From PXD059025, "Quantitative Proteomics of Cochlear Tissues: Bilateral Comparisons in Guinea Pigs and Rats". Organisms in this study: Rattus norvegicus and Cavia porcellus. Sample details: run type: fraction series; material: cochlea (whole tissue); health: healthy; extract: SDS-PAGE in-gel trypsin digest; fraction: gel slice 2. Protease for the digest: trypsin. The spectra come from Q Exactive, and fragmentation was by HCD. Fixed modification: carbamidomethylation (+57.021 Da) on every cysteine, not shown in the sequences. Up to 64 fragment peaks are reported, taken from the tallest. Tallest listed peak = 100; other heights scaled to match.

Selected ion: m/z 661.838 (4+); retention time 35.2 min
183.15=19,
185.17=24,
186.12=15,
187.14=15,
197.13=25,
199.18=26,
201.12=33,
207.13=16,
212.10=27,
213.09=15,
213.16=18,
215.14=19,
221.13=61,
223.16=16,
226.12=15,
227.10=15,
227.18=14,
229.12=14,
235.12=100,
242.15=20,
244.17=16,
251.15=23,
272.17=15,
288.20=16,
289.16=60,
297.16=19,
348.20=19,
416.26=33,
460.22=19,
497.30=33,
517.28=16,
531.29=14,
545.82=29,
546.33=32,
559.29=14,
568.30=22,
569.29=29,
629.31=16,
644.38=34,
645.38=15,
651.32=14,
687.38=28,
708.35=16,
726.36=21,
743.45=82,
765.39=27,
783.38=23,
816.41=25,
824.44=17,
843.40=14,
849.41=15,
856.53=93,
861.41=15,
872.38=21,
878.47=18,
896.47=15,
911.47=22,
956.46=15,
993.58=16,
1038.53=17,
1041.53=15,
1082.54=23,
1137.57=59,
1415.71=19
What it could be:
1. TFPNHYTIVTGLYPESHGIIDNR (90%)
Chemical formula: C120H178N32O36
Bonds covered: 7 of 22
Neutral mass: 2643.323 Da
Order not shown by the fragments: T1-N4, H5-Y13, P14-E15, G18-I19, I20-D21, N22-R23
Peak assignments: 289.16: y2; 517.28: y4; 687.38: y6; 824.44: y7; 911.47: y8; 1137.57: y10; 569.29: y10(2+); 460.22: b4; 956.46: b8-H2O; 221.13: a2; 726.36: PNHYTI internal